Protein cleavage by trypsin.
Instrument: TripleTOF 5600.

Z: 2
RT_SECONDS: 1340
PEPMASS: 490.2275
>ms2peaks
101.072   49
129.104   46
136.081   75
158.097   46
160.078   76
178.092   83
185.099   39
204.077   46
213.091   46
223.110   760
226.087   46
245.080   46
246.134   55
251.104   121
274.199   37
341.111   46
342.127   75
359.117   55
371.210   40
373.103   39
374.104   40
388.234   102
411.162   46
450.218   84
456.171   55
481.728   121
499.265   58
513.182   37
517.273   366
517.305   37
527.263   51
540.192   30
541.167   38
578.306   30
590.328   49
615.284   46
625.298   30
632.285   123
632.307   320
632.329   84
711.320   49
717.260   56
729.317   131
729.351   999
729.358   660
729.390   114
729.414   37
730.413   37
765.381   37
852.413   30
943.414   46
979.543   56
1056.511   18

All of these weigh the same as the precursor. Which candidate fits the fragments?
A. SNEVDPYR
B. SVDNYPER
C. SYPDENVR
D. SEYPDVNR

Answer C: SYPDENVR.

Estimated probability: 0.98
Peaks accounted for: 388.234 y3; 517.273 y4; 632.307 y5; 729.351 y6; 251.104 b2; 371.210 y3-NH3; 499.265 y4-H2O; 615.284 y5-NH3; 223.110 a2; 245.080 DE internal; 456.171 PDEN internal